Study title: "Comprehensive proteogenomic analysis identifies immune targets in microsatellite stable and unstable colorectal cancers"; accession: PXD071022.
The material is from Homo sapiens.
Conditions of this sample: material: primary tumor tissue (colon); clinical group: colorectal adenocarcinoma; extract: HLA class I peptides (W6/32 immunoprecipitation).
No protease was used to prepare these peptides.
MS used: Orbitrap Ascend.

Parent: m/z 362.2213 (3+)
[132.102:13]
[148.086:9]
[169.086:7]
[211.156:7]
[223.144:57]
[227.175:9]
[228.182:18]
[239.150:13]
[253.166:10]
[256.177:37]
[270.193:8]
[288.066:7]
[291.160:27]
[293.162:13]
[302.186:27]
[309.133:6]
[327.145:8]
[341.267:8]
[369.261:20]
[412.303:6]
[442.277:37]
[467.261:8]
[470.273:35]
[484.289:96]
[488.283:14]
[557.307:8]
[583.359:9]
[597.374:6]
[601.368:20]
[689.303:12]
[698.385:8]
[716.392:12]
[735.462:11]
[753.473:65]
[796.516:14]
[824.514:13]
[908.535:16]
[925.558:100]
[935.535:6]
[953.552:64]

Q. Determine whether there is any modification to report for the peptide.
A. No modification to report.

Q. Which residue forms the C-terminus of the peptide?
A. Residue: leucine or isoleucine (L/I).

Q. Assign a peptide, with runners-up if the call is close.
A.
  RVIDLRAEL: 0.99

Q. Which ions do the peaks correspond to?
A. 132.102 [y1], 228.182 [a2], 239.150 [b2-NH3], 256.177 [b2], 270.193 [int. LR], 341.267 [a3], 369.261 [b3], 467.261 [b4-NH3], 470.273 [y4-H2O], 484.289 [b4], 488.283 [y4], 583.359 [y5-H2O], 597.374 [b5], 601.368 [y5], 698.385 [y6-H2O], 716.392 [y6], 735.462 [b6-H2O], 753.473 [b6], 796.516 [a7], 824.514 [b7], 925.558 [a8], 935.535 [b8-H2O], 953.552 [b8]

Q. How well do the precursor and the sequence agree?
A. Using the theoretical m/z of 362.2206, one obtains an error of +1.9 ppm.